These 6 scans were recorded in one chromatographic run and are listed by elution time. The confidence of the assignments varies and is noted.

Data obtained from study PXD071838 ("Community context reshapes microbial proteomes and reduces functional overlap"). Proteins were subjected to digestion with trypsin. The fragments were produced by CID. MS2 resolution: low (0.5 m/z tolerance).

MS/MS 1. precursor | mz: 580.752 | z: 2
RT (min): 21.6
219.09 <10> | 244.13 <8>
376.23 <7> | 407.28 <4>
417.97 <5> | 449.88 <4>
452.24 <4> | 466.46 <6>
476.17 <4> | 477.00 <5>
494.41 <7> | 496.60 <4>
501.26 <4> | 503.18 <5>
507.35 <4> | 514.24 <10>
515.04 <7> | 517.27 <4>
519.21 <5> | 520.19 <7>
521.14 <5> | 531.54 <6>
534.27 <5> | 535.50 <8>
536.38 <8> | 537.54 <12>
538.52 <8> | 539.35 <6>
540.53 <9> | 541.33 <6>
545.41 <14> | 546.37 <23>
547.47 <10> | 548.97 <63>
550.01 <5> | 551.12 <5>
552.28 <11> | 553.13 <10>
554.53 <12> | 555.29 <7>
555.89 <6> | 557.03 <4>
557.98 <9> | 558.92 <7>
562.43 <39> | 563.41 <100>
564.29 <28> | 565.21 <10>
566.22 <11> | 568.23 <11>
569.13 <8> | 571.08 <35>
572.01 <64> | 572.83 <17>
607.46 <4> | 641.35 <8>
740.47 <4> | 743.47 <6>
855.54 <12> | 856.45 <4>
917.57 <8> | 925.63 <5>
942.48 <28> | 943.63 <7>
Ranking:
- M[Oxidation]ASDVM[Oxidation]SYPK (confident, 99%)
Theoretical neutral mass: 1159.4889 Da | Share of listed intensity explained: 22% | Bonds covered: 7 of 9 | Neutral mass: 1159.489 Da
Matched peaks:
* 572.01 = precursor-H2O^2
* 942.48 = y8
* 855.54 = y7
* 219.09 = b2
* 917.57 = b8
* 244.13 = y2
* 641.35 = y5
* 494.41 = y4
* 520.19 = b5
* 943.63 = y8+i
* 740.47 = y6
* 856.45 = y7+i
* 407.28 = y3

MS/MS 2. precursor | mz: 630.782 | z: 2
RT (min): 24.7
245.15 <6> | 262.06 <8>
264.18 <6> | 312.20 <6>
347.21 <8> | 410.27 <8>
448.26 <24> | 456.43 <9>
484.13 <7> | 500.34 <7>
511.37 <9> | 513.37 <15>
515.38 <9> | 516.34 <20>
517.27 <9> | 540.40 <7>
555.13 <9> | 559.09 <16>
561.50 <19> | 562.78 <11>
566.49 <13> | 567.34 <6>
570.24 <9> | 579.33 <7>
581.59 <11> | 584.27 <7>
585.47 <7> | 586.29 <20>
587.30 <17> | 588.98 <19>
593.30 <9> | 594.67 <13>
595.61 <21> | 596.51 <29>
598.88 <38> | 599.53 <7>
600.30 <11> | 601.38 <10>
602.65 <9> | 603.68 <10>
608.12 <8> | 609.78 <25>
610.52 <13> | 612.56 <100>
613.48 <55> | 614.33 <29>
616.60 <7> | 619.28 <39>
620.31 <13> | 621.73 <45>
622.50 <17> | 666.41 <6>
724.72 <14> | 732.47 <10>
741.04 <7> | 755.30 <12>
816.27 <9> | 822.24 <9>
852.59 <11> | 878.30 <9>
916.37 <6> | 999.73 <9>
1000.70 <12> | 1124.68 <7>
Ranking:
- M[Oxidation]NM[Oxidation]QYLTAEK (fairly confident, 90%)
Theoretical neutral mass: 1259.5526 Da | Share of listed intensity explained: 16% | Bonds covered: 6 of 9 | Neutral mass: 1259.549 Da
Matched peaks:
* 621.73 = precursor-H2O^2
* 448.26 = y4
* 561.50 = y5
* 724.72 = y6
* 852.59 = y7
* 999.73 = y8
* 262.06 = b2
* 347.21 = y3
* 500.34 = y8^2
* 245.15 = b2-NH3

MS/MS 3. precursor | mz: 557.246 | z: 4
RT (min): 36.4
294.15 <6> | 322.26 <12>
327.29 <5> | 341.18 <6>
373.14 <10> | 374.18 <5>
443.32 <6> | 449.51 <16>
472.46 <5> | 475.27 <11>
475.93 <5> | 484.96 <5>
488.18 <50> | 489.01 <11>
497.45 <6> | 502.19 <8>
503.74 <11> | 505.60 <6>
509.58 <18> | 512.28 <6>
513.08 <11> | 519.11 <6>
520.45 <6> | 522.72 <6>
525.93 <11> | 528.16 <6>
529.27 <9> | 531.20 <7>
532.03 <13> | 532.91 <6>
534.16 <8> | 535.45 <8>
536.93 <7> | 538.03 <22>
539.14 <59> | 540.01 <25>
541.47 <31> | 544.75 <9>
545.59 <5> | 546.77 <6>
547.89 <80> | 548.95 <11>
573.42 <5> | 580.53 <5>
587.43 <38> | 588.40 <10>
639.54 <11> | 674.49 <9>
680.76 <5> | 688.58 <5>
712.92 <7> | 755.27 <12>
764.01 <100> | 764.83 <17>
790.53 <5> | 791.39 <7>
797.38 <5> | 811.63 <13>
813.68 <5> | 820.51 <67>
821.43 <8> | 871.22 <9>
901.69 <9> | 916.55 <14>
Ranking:
- STHMTDEM[Oxidation]DKYGNIVDPEK (leaning, 80%)
- STHM[Oxidation]TDEMDKYGNIVDPEK (doubtful, 10%)
The doubt is over which residue is modified.
Neutral mass: 2224.955 Da
Matched peaks (first sequence):
* 764.01 = b13^2
* 820.51 = b14^2
* 488.18 = y4
* 587.43 = y5
* 639.54 = y11^2
* 489.01 = y4+i
* 475.27 = b8^2
* 373.14 = y3
* 588.40 = y5+i
* 871.22 = y8
* 712.92 = y12^2
* 797.38 = y7-NH3

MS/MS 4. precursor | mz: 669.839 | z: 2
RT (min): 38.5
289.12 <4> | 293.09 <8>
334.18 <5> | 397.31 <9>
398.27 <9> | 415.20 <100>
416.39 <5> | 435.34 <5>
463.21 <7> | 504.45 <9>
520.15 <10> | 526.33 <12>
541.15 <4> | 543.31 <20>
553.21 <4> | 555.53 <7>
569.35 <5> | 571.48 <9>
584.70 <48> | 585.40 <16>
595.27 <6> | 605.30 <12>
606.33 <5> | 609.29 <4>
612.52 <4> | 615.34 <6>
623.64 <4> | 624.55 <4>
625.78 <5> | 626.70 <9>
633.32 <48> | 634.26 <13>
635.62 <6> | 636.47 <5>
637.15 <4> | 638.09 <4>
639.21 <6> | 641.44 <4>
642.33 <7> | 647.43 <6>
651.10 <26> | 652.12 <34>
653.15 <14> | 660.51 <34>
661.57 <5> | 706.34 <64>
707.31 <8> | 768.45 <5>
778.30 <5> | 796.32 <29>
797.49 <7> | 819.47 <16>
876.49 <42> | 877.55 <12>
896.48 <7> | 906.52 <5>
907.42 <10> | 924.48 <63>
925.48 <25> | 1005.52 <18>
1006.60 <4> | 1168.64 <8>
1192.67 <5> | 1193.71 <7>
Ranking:
- AVYEGIYQPGNK (confident, 99%)
Theoretical neutral mass: 1337.6616 Da | Share of listed intensity explained: 73% | Bonds covered: 8 of 11 | Neutral mass: 1337.663 Da
Matched peaks:
* 415.20 = y4
* 706.34 = y6
* 924.48 = b8
* 584.70 = y10^2
* 633.32 = b6
* 876.49 = y8
* 660.51 = precursor-H2O^2
* 796.32 = b7
* 925.48 = b8+i
* 543.31 = y5
* 1005.52 = y9
* 819.47 = y7
* 634.26 = b6+i
* 605.30 = a6
* 877.55 = y8+i
* 526.33 = y5-NH3
* 907.42 = b8-NH3
* 520.15 = b5
* 397.31 = y4-H2O
* 1168.64 = y10
* 707.31 = y6+i
* 896.48 = a8
* 463.21 = b4
* 797.49 = b7+i
* 615.34 = b6-H2O
* 778.30 = b7-H2O
* 1192.67 = b11
* 334.18 = b3
* 906.52 = b8-H2O
* 416.39 = y4+i
* 435.34 = a4
* 768.45 = a7
* 1006.60 = y9+i

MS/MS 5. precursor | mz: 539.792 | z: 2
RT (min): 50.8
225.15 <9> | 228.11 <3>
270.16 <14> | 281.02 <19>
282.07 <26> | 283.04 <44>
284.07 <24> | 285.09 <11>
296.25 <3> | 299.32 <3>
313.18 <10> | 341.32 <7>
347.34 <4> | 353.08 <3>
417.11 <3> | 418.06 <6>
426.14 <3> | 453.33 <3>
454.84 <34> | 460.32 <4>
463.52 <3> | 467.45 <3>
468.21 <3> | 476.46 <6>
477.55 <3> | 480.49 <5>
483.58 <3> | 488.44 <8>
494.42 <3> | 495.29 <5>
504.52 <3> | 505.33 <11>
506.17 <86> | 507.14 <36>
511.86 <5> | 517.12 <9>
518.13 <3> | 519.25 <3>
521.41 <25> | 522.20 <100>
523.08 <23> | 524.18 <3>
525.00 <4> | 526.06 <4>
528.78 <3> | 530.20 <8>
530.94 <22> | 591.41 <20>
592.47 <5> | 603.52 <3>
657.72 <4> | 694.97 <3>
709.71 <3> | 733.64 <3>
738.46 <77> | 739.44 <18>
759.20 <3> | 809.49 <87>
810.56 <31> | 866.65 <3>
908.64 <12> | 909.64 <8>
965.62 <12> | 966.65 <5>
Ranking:
- LGVAFDESLK (confident, 99%)
Theoretical neutral mass: 1077.5706 Da | Share of listed intensity explained: 41% | Bonds covered: 7 of 9 | Neutral mass: 1077.569 Da
Matched peaks:
* 809.49 = y7
* 738.46 = y6
* 454.84 = y8^2
* 810.56 = y7+i
* 530.94 = precursor-H2O^2
* 591.41 = y5
* 739.44 = y6+i
* 270.16 = b3
* 908.64 = y8
* 965.62 = y9
* 488.44 = b5
* 909.64 = y8+i
* 341.32 = b4
* 476.46 = y4
* 966.65 = y9+i
* 592.47 = y5+i
* 347.34 = y3
* 296.25 = y5^2
* 603.52 = b6

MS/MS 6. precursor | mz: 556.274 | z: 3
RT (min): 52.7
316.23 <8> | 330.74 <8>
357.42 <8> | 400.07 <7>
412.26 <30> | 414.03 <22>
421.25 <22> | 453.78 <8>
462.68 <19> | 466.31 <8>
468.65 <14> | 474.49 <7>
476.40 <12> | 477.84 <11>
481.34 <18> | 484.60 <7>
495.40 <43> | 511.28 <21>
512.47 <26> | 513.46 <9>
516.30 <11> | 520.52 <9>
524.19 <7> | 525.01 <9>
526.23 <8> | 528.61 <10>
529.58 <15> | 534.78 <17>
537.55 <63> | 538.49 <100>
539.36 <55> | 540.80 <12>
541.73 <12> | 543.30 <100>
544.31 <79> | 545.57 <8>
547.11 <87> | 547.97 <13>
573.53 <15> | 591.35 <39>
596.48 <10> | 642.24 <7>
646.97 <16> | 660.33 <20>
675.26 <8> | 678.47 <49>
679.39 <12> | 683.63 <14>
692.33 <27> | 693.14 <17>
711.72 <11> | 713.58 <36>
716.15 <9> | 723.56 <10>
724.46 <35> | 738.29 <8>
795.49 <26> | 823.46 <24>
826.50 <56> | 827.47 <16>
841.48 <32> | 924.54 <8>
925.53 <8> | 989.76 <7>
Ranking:
- LHDLYALYSDTEAR (confident, 99%)
Theoretical neutral mass: 1665.7999 Da | Share of listed intensity explained: 29% | Bonds covered: 7 of 13 | Neutral mass: 1665.800 Da
Matched peaks:
* 826.50 = b7
* 678.47 = y6
* 495.40 = b8^2
* 591.35 = y5
* 713.58 = b6
* 841.48 = y7
* 823.46 = y7-H2O
* 421.25 = y7^2
* 414.03 = b7^2
* 827.47 = b7+i
* 646.97 = b11^2
* 679.39 = y6+i
* 476.40 = y4
* 477.84 = y8^2
* 711.72 = b12^2
* 596.48 = b10^2
* 989.76 = b8